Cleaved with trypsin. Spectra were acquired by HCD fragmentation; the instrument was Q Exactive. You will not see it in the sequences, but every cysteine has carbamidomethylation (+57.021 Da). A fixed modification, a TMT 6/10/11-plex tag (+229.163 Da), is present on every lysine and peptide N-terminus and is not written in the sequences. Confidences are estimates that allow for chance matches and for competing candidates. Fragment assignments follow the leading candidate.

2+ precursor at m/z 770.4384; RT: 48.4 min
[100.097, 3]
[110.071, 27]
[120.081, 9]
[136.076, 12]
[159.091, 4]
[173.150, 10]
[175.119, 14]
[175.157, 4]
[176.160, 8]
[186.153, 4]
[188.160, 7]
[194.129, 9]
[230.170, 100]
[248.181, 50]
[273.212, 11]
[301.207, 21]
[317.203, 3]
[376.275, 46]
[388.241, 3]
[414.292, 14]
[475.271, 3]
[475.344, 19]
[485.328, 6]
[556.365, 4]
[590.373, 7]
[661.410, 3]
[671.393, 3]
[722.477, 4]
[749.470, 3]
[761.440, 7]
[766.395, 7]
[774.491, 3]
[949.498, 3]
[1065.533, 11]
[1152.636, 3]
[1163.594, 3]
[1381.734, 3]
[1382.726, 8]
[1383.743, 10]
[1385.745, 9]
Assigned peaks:
m/z 376.275: y1 +K
m/z 475.344: y2 +V
m/z 590.373: y3 +D
m/z 661.410: y4 +A
m/z 774.491: y5 +L
m/z 1152.636: y8 +SYQ
m/z 317.203: b1 +S
m/z 388.241: b2 +A
m/z 475.271: b3 +S
m/z 766.395: b5 +YQ
m/z 1065.533: b8 +LAD
m/z 761.440: parent-H2O++
m/z 136.076: imm(Y)
m/z 230.170: whole tag
Possible identities:
1) SASYQLADVK, 99%
PTMs: only the fixed ones; Error: -5.7 ppm; Bond coverage: 8 of 9; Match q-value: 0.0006